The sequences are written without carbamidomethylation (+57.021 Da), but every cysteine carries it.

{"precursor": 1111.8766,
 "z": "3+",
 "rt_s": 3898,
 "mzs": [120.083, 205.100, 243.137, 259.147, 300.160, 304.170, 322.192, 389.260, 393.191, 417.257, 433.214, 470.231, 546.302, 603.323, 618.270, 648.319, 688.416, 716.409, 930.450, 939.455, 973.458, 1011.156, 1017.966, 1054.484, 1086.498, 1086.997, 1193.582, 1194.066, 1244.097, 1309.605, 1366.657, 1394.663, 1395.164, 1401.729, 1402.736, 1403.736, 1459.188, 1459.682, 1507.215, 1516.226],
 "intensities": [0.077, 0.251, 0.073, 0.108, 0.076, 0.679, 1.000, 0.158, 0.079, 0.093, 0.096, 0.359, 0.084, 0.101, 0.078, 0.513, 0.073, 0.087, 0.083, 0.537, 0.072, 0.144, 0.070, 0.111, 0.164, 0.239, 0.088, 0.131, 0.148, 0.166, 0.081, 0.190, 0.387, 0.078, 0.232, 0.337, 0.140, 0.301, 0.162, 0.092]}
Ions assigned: 322.192 [y2 +FR], 648.319 [y6], 393.191 [y7++ +H], 939.455 [y9 +GP], 470.231 [y9++], 1054.484 [y10 +D], 1017.966 [y19++], 1086.498 [y20++ +H], 1244.097 [y23++ +TTI], 1309.605 [y24++ +M], 1394.663 [y26++ +GL], 1459.188 [y27++ +E], 205.100 [b2 +FG], 304.170 [b3 +V], 417.257 [b4 +I], 546.302 [b5 +E], 603.323 [b6 +G], 716.409 [b7 +L], 1507.215 [y28-NH3++], 389.260 [a4], 688.416 [a7], 243.137 [int. IE], 300.160 [int. IEG], 120.083 [F immonium], 1086.997 [y20++ 13C], 1395.164 [y26++ 13C], 1459.682 [y27++ 13C]
Putative peptide: FGVIEGLMTTIHAYTGDQMTLDGPHPGGDFR
Confidence in the match: 0.90
Modifications: none
Calculated monoisotopic mass: 3332.5594 Da
Error: +14.6 ppm
Share of listed intensity explained: 80%
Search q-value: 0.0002
Protein match: Glyceraldehyde-3-phosphate dehydrogenase (gap, A0A2R7ZY66)
Precursor neutral mass: 3332.608 Da
Residues whose order the peaks leave open: F1-G2, T9-I11, A13-L21, G23-P24, P26-D29, F30-R31

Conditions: Conditions of this sample: material: bacterial cells; medium: meat simulation medium; time: exponential growth phase. Proteolysis was carried out with trypsin. MS/MS on Q Exactive HF-X, fragmentation by HCD.